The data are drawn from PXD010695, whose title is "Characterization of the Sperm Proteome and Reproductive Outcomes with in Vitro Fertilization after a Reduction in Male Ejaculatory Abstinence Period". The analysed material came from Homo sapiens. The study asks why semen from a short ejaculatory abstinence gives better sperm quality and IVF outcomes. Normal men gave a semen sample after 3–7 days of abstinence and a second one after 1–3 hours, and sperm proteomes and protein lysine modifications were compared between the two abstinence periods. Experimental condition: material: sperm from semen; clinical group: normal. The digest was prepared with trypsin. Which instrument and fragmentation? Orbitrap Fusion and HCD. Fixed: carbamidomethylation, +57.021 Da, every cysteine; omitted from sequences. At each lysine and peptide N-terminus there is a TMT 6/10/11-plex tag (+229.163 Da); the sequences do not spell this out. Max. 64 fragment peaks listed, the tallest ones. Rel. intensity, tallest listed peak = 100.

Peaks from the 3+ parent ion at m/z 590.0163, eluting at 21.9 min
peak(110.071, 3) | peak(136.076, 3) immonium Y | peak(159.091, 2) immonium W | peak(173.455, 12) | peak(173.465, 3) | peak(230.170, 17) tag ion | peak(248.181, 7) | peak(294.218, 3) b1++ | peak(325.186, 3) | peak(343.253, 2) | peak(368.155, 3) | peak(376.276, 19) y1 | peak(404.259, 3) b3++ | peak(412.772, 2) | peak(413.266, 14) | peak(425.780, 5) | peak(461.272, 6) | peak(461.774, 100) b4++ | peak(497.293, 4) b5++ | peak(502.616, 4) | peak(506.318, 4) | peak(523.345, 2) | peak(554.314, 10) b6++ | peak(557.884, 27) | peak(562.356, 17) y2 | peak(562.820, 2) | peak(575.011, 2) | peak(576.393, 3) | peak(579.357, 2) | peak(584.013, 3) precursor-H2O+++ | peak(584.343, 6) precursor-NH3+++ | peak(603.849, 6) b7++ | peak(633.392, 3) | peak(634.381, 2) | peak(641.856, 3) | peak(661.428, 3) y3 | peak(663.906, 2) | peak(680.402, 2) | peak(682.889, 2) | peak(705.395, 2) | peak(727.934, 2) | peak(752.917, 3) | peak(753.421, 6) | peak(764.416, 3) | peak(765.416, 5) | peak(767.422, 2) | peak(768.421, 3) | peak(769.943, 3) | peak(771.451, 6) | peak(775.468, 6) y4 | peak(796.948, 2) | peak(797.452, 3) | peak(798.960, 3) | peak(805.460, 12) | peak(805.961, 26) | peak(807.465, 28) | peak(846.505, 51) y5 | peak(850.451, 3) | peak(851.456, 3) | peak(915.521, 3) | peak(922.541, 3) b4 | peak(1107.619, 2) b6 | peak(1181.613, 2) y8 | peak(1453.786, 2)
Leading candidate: KYGN(+0.98)ANVWK - very strong, 99%
Explained intensity: 52% | Cleavages seen: 7 of 8 | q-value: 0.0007 | Observed mass: 1767.027 Da